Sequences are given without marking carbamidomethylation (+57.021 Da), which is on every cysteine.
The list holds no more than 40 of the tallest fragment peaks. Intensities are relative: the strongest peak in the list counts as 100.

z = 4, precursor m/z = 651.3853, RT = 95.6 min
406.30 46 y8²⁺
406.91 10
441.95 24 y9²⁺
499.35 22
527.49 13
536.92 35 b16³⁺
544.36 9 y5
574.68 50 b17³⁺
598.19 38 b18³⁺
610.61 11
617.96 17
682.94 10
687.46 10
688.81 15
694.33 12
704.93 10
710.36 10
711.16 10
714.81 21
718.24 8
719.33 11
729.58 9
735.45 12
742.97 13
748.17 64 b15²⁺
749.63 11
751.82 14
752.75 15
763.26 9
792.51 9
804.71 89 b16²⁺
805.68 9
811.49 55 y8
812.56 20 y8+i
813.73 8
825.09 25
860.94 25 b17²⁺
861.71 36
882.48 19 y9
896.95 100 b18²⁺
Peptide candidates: {"WGGKGVLKAVGNVNNIIAPAVVKANL": "90%"}
Matched intensity: 61%; Taxon: Schizosaccharomyces pombe; Order not fixed by the main ion series: W1-N15, P19-V21, V22-L26

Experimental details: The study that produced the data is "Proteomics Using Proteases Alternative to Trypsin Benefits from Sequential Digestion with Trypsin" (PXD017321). Taxonomy: Schizosaccharomyces pombe OY26. The study compares proteases alternative to trypsin (elastase, AspN, GluC, chymotrypsin, proteinase K), alone or in sequential digestion with trypsin, for protein identification and sequence coverage in fission yeast whole cell lysates. The runs deposited here are replicate digests of one lysate with AspN or GluC. The sample: strain: oy26; material: whole cell lysate; extract: in-gel digest with AspN. The protein sample was treated with Asp-N for digestion. How were the spectra acquired? On LTQ Orbitrap Elite, using CID. MS2 resolution: low (0.5 m/z tolerance).